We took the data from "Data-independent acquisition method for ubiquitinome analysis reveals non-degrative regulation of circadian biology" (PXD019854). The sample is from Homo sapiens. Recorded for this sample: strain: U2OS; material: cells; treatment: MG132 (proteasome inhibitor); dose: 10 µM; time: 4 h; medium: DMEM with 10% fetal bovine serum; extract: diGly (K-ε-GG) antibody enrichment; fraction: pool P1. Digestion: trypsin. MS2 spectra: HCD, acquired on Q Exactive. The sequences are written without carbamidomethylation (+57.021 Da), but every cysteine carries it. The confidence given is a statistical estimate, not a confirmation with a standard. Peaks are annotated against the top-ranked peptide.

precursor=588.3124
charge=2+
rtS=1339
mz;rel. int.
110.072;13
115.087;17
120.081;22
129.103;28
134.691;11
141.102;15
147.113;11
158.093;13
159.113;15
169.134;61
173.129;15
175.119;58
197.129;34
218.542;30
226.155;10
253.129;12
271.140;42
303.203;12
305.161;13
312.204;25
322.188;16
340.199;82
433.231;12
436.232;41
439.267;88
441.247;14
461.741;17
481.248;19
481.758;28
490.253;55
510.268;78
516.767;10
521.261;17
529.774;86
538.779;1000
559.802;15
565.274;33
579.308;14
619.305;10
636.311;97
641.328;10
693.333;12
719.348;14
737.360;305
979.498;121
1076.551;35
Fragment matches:
imm. F 120.081
y1-NH3 158.093
a2 169.134
y1 175.119
b2 197.129
y2-NH3 305.161
PK(gg)-CO internal 312.204
y2 322.188
PK(gg) internal 340.199
y3 436.232
b3 439.267
PK(gg)T internal 441.247
y7-H2O++ 481.248
y7++ 490.253
y8-H2O++ 529.774
y8++ 538.779
y4 565.274
prec-H2O++ 579.308
y5 636.311
PK(gg)TAE internal 641.328
y6-H2O 719.348
y6 737.360
y7 979.498
y8 1076.551
Possible sequences:
* VPK(gg)TAENFR | 99%
PTMs: a diglycine remnant of ubiquitin on K3
Elemental formula: C51H82N16O16
Precursor error: +0.7 ppm
Neutral mass: 1174.610 Da
Stretches of unproven order: none